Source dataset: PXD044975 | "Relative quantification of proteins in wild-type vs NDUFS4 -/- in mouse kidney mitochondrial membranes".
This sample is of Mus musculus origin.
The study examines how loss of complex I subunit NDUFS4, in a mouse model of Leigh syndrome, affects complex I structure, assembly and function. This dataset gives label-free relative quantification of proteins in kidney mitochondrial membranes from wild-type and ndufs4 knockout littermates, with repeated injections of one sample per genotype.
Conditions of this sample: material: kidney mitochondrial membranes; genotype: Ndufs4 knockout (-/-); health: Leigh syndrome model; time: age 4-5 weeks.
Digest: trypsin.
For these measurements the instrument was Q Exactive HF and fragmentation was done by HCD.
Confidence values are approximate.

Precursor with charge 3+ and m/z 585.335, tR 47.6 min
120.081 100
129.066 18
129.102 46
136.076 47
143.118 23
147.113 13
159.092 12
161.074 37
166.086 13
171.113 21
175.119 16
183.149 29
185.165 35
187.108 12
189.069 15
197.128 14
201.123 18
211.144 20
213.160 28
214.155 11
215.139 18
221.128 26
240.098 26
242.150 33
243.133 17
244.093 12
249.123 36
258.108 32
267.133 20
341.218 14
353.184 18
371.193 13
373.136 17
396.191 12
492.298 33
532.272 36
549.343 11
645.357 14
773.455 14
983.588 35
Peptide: GMEQIVLPIKLPSSNK - 90%
Modifications: none
Monoisotopic mass: 1752.9808 Da
Explained intensity: 31%
Bonds covered: 6 of 15
Protein: Mitochondrial amidoxime reducing component 2 (Mtarc2, Q922Q1)
Protein positions: 129-144
Organism: Mus musculus
Precursor neutral mass: 1752.983 Da
Termini: one end was not made by the enzyme
Fragment annotation: 129.102 [y1-H2O]; 147.113 [y1]; 161.074 [a2]; 166.086 [y3-NH3++]; 189.069 [b2]; 341.218 [QIV internal]; 353.184 [EQI-H2O internal]; 371.193 [EQI internal]; 492.298 [y9++]; 532.272 [y5]; 645.357 [y6]; 773.455 [y7]; 983.588 [y9]